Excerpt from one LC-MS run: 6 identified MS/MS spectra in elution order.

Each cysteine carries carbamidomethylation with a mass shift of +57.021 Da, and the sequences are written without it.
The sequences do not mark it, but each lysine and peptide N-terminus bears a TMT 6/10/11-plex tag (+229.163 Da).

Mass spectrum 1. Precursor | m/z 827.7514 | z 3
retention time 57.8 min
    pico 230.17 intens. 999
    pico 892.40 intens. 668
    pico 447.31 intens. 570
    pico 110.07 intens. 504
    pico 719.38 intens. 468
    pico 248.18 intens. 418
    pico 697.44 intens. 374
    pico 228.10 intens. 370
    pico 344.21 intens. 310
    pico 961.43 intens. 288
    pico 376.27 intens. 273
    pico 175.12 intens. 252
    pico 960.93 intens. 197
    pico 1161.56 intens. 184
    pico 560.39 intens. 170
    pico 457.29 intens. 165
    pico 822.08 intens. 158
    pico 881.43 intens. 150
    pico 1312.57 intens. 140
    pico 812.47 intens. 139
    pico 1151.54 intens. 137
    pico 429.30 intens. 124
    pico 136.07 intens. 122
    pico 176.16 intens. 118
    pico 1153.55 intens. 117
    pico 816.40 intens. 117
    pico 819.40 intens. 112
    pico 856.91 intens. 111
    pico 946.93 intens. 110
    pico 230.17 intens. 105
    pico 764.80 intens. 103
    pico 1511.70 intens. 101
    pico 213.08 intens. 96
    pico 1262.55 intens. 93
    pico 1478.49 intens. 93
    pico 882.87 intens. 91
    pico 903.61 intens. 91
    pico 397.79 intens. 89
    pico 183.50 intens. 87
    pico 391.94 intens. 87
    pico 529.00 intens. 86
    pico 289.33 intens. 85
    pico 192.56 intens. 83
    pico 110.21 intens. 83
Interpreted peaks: whole tag = 230.17; b12^2 = 892.40; y2 = 447.31; imm. H = 110.07; b4 = 719.38; y4 = 697.44; b1 = 344.21; b13^2 M+1 = 961.43; y1 = 376.27; b13^2 = 960.93; y3 = 560.39; b2 = 457.29; y12^2 = 881.43; y5 = 812.47; a2 = 429.30; imm. Y = 136.07
Shortlist:
#1 NIFDYCRENNIDHIAK with an M+1 precursor (99%)
Matched intensity: 60%; Cleavages seen: 8 of 15; From protein: Acyl-CoA-binding domain-containing protein 6 (Acbd6, Q9D061)

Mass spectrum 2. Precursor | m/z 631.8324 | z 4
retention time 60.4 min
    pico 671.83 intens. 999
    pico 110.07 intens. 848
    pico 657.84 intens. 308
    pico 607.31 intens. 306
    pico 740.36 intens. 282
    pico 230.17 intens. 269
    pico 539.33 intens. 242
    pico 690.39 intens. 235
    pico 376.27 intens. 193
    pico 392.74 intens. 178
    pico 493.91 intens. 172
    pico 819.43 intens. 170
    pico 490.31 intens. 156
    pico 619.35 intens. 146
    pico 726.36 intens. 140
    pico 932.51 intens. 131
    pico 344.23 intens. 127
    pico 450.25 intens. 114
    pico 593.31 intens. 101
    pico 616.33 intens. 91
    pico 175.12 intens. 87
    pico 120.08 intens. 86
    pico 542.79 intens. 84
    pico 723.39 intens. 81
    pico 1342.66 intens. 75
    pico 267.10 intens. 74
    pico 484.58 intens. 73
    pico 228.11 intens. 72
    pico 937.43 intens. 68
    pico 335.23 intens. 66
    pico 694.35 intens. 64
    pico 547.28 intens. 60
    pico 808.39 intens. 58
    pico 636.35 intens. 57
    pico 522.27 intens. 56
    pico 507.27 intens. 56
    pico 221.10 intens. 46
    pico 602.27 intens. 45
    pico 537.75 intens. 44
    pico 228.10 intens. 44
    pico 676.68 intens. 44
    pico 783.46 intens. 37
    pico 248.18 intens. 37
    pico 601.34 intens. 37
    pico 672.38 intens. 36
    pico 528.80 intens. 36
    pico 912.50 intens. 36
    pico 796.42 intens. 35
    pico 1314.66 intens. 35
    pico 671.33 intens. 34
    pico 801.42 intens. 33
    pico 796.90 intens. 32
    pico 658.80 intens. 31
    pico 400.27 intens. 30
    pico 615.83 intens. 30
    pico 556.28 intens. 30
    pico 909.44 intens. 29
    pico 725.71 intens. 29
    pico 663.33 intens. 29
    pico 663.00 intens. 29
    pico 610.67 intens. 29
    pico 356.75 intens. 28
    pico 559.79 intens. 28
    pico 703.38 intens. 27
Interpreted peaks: b10^2 = 671.83; imm. H = 110.07; b9^2 = 607.31; b11^2 = 740.36; whole tag = 230.17; y4 = 690.39; y1 = 376.27; b5^2 = 392.74; b11^3 = 493.91; y5 = 819.43; y2 = 490.31; y3 = 619.35; y6 = 932.51; b6^2 = 450.25; b8^2 = 542.79; b10 = 1342.66; internal EH = 267.10; b4^2 = 335.23; b7^2 = 507.27; y3-18 = 601.34; y4-18 = 672.38; a10 = 1314.66; y5-18 = 801.42; b12^2 = 796.90; b2 = 400.27; b14-17^2 = 909.44; b10-17^2 = 663.33
Shortlist:
#1 LGLRN[Deamidated]DNAEEHLLEAENK (98%)
Precursor error: -13.0 ppm; Matched intensity: 66%; Cleavages seen: 15 of 17; From protein: B-cell receptor-associated protein 29 (Bcap29, Q61334)

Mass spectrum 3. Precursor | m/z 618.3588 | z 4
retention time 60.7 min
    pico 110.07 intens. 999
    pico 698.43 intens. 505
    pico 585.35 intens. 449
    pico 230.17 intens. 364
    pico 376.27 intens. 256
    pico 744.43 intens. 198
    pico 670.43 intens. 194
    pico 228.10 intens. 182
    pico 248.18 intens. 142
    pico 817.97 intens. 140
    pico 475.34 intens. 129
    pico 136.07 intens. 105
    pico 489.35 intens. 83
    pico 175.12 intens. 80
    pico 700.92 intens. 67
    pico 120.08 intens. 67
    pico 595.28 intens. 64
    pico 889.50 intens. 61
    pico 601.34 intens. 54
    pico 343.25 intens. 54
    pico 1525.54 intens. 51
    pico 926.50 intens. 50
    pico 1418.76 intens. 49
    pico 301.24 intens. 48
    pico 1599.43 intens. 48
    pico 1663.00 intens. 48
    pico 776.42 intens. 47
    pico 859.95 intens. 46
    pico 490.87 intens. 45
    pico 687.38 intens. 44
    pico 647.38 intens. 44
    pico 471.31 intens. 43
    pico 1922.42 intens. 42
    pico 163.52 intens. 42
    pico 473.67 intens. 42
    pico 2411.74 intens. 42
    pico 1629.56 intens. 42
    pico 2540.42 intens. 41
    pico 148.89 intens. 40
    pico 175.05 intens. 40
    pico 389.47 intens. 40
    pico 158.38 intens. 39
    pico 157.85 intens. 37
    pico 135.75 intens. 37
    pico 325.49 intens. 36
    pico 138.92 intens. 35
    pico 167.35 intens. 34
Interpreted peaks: imm. H = 110.07; b5 = 698.43; b4 = 585.35; whole tag = 230.17; y1 = 376.27; y10^2 = 744.43; a5 = 670.43; y11^2 = 817.97; y2 = 475.34; y9^2 = 700.92; imm. F = 120.08; y6 = 889.50; b1 = 343.25; y5 = 776.42; y4 = 647.38; b3 = 471.31
Shortlist:
#1 LAGNLHFSGPKIEGDVK with an M+1 precursor (99%)
Matched intensity: 68%; Cleavages seen: 12 of 16; From protein: AHNAK nucleoprotein (Ahnak, E9Q616)

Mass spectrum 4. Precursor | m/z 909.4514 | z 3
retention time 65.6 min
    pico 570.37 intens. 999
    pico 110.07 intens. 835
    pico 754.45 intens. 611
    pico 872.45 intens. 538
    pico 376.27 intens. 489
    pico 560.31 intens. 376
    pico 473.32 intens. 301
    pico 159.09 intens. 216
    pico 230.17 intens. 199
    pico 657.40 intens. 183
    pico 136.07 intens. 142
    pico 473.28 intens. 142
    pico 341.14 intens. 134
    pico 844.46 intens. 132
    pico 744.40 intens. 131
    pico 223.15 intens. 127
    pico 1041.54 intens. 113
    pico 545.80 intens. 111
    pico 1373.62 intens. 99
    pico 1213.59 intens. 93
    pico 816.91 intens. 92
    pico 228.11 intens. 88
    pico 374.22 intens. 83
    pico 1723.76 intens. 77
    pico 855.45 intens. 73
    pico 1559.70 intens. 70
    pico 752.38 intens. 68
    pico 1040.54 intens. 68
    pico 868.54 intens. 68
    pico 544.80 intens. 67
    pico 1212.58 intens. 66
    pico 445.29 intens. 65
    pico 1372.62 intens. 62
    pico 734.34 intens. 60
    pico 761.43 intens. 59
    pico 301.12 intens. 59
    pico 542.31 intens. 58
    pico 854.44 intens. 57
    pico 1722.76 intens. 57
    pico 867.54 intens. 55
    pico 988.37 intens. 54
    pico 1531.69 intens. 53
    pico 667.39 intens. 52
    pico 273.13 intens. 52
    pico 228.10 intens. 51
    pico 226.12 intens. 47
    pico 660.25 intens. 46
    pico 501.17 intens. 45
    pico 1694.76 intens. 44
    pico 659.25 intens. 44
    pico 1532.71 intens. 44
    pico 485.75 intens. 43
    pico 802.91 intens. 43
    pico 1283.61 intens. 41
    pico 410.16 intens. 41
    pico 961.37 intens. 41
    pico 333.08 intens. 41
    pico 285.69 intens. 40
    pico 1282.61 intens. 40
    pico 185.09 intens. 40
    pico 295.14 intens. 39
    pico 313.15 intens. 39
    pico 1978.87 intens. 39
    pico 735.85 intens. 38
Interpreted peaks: y3 = 570.37; imm. H = 110.07; y5 = 754.45; b7 = 872.45; y1 = 376.27; b4 = 560.31; y2 = 473.32; imm. W = 159.09; whole tag = 230.17; y4 = 657.40; imm. Y = 136.07; b3 = 473.28; internal PAGD = 341.14; a7 = 844.46; b6 = 744.40; b9 M+1 = 1041.54; b12 M+1 = 1373.62; b11 M+1 = 1213.59; b2 = 374.22; b7-18 M+1 = 855.45; b9 = 1040.54; y6 M+1 = 868.54; b11 = 1212.58; a3 = 445.29; b12 = 1372.62; internal YH = 301.12; b4-18 = 542.31; b7-18 = 854.44; y6 = 867.54; internal YH-28 = 273.13; internal QP = 226.12; internal PAGDC = 501.17; internal GDC = 333.08; y3^2 = 285.69; internal SP = 185.09; internal PSQ-18 = 295.14; internal PSQ = 313.15
Shortlist:
#1 GSVSPSQPAGDCWYHIPSPPK with an M+1 precursor (90%)
Matched intensity: 81%; Cleavages seen: 14 of 20; From protein: Tectonin beta-propeller repeat-containing protein 1 (Tecpr1, Q80VP0)

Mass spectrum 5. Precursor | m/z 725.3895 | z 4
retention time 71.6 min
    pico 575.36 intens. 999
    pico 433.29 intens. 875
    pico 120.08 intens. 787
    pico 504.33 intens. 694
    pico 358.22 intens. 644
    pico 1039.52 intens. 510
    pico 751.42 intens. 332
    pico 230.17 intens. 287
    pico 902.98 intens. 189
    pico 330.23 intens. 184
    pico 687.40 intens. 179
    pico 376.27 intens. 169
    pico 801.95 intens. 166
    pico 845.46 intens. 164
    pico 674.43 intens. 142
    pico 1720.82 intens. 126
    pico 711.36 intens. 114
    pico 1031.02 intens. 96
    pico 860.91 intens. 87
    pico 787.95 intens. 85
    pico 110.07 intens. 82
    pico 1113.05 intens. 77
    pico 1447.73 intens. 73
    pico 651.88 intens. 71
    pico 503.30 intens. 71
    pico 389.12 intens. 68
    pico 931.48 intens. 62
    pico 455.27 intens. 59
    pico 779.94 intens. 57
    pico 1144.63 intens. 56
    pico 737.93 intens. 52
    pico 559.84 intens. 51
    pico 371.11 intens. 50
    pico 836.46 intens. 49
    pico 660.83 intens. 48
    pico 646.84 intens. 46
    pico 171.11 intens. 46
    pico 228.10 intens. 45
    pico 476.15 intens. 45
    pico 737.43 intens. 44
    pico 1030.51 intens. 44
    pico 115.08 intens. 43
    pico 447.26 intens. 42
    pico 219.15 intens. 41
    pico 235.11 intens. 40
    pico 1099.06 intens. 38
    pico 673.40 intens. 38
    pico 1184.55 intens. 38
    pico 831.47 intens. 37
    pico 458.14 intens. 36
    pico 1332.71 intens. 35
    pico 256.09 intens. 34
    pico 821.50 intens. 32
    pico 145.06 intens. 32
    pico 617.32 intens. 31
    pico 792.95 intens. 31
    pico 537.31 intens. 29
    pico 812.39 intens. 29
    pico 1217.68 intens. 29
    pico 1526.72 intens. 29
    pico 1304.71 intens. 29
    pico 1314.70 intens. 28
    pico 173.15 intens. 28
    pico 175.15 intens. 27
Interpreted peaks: y4 = 575.36; y2 = 433.29; imm. F = 120.08; y3 = 504.33; b1 = 358.22; b18^2 = 1039.52; b12^2 = 751.42; whole tag = 230.17; b15^2 = 902.98; a1 = 330.23; b11^2 = 687.40; y1 = 376.27; b13^2 = 801.95; b14^2 = 845.46; y5 = 674.43; b18-17^2 = 1031.02; b19^2 = 1113.05; b10^2 = 651.88; b7^2 = 503.30; internal N[Deamidated]GTD = 389.12; b16^2 = 931.48; b2 = 455.27; b8^2 = 559.84; b14-18^2 = 836.46; internal VA = 171.11; b18-18^2 = 1030.51; y6 = 821.50; b13-18^2 = 792.95
Shortlist:
#1 QPPPSIRLPSAQTSN[Deamidated]GTDFVAAGK (98%)
Precursor error: -12.5 ppm; Matched intensity: 80%; Cleavages seen: 17 of 23; From protein: Protein PRRC2C (Prrc2c, Q3TLH4)

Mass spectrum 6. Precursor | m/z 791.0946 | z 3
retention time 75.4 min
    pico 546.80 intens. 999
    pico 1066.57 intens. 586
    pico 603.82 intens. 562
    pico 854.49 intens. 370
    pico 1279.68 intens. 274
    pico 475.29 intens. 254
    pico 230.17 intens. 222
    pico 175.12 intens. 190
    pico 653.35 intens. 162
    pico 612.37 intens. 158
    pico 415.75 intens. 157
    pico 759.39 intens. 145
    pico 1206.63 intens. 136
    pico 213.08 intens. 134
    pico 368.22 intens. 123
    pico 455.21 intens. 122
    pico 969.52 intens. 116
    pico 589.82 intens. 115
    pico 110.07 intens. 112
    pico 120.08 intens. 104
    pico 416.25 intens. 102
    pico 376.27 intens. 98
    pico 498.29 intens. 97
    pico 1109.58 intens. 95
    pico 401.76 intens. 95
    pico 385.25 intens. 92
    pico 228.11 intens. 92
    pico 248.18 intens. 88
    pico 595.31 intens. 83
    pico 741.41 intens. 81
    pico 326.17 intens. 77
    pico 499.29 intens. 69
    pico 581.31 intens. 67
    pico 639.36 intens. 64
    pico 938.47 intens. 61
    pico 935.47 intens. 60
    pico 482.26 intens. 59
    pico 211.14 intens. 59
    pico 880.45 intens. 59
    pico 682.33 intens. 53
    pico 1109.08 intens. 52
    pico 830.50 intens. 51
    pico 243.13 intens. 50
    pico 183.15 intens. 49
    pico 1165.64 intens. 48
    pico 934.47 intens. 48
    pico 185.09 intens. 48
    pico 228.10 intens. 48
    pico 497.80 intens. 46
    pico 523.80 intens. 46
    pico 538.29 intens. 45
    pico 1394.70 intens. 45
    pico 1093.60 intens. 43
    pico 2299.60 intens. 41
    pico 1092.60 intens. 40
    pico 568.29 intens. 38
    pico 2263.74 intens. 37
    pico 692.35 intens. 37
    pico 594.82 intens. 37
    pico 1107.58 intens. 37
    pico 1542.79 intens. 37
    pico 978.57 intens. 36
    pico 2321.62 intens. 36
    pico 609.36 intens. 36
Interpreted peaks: b5^2 = 546.80; y9 = 1066.57; b6^2 = 603.82; y7 = 854.49; y11 = 1279.68; whole tag = 230.17; y1 = 175.12; b7^2 = 653.35; y5 = 612.37; b3^2 = 415.75; b9^2 = 759.39; b6 = 1206.63; internal PD = 213.08; y3-17 = 368.22; internal PDLE = 455.21; y8 = 969.52; imm. F = 120.08; y3 = 385.25; b6-17^2 = 595.31; y6 = 741.41; internal PDL = 326.17; y4 = 499.29; y4-17 = 482.26; internal PI = 211.14; b11^2 = 880.45; internal PDLELN = 682.33; b3 = 830.50; internal LE = 243.13; internal PI-28 = 183.15; y10 = 1165.64; internal PD-28 = 185.09; b5-17^2 = 538.29; y12 = 1394.70; b5 M+1 = 1093.60; b5 = 1092.60; internal PDLEL = 568.29; b6-18^2 = 594.82
Shortlist:
#1 KENFN[Deamidated]NVPDLELNPIR (99%)
Precursor error: -13.9 ppm; Matched intensity: 75%; Cleavages seen: 12 of 15; From protein: Calcineurin B homologous protein 3 (Tesc, Q9JKL5)

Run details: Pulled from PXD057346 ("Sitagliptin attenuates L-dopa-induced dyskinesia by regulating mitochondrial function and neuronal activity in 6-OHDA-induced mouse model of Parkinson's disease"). Species of origin: Mus musculus. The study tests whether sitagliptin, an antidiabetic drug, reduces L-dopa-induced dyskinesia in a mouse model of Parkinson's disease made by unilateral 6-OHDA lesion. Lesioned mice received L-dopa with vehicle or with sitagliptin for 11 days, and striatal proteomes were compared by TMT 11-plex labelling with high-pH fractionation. The sample: run type: fraction series; material: striatum; mixed conditions: vehicle + L-dopa and sitagliptin + L-dopa; fraction: fraction 05. Cleavage enzyme: trypsin. Instrument = Orbitrap Exploris 240; fragmentation = HCD.